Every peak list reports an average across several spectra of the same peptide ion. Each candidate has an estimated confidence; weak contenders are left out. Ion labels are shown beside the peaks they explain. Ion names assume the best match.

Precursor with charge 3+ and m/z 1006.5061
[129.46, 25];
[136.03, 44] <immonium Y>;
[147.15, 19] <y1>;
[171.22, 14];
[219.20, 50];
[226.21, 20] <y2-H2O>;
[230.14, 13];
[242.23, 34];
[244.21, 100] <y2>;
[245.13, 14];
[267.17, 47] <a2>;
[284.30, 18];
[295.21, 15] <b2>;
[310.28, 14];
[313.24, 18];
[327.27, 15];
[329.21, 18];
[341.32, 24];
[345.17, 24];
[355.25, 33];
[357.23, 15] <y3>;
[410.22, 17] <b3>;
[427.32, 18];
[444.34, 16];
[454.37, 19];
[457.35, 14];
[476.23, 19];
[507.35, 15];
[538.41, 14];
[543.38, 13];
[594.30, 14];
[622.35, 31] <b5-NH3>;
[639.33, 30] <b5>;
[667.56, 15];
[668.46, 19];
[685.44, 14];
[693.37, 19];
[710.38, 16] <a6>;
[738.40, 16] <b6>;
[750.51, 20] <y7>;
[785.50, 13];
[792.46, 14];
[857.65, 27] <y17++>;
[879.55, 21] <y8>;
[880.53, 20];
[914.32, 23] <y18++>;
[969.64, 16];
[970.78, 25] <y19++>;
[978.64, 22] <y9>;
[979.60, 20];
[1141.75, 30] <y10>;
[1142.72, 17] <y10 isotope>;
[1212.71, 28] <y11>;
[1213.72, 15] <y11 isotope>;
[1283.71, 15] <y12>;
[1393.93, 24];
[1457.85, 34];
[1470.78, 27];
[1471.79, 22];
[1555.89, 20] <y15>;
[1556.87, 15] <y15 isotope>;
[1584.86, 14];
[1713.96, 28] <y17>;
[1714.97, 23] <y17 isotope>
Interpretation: YMDNDVVAAVILGTGTNAAYVEHANAIPK
Est. probability: 0.99
Calculated monoisotopic mass: 3016.4964 Da
Intensity explained: 49%
Bond coverage: 17 of 28

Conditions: Sample: Zea mays. The technique used to fragment the peptides was HCD. Fragment masses are of low resolution, good to about 0.5 m/z.